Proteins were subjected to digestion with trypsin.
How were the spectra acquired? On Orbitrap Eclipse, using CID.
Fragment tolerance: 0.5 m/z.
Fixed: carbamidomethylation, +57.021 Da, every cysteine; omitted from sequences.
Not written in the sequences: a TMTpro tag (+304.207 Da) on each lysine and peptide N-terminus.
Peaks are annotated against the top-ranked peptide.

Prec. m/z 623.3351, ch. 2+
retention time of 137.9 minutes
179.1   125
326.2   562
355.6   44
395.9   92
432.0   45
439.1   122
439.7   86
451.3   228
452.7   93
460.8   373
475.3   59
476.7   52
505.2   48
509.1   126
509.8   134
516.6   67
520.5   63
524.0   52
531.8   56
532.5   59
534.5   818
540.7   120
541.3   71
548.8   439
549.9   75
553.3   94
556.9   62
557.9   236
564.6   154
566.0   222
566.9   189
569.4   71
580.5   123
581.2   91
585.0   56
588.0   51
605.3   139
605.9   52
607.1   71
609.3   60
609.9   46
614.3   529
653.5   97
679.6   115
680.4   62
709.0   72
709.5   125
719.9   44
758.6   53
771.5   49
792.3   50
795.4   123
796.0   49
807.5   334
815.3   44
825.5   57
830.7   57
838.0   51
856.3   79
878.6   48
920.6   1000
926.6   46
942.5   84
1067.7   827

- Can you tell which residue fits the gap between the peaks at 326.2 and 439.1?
  Gap: 112.9 | Match: leucine or isoleucine (L/I) | Residue mass: 113.1

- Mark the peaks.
  179.1: y1+
326.2: y2+
439.1: y3+
475.3: b2+
614.3: p-H2O++
679.6: b4+
680.4: b4+ isotope
771.5: y6+
807.5: b5+
920.6: b6+
1067.7: b7+

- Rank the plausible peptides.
  GLFGQLFC (secure)

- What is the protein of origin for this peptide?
  Ubiquitin-like modifier-activating enzyme 1 (Uba1, Q02053), residues 193 to 200.

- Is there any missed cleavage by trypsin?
  No site was missed.

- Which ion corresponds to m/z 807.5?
  m/z 807.5 is labelled b5+, which refers to the first 5 residues (GLFGQ), charge 1+.